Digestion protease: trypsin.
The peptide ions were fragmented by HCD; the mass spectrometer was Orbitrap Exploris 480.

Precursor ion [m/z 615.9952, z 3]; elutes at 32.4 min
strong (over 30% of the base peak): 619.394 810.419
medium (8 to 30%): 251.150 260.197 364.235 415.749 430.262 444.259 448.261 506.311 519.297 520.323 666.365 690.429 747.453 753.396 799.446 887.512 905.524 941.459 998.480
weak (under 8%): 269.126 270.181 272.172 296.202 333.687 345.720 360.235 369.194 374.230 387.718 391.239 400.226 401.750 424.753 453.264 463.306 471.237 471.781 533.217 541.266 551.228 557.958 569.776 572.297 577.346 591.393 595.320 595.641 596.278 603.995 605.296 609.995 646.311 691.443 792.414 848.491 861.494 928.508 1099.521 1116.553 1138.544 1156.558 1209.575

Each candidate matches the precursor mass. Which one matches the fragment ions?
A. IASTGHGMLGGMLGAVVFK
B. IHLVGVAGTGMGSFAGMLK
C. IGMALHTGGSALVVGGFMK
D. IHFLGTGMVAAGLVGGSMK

Answer: B (IHLVGVAGTGMGSFAGMLK). Matches (b and y ions) = 0 for A, 26 for B, 0 for C and 1 for D.

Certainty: very strong, 99%
Peak annotations:
y2: 260.197
y3: 391.239
y4: 448.261
y5: 519.297
y6: 666.365
y6²⁺: 333.687
y7: 753.396
y8: 810.419
y9: 941.459
y9²⁺: 471.237
y10: 998.480
y11: 1099.521
y12: 1156.558
b2: 251.150
b3: 364.235
b4: 463.306
b5: 520.323
b6: 619.394
b7: 690.429
b7²⁺: 345.720
b8: 747.453
b8²⁺: 374.230
b9: 848.491
b9²⁺: 424.753
b10: 905.524
b10²⁺: 453.264
y8-H2O: 792.414
y11-H2O²⁺: 541.266
y12-H2O: 1138.544
y12-H2O²⁺: 569.776
y13-H2O: 1209.575
y13-H2O²⁺: 605.296
b9-H2O²⁺: 415.749
b10-H2O: 887.512
b10-H2O²⁺: 444.259
p-H2O³⁺: 609.995
LVG internal: 270.181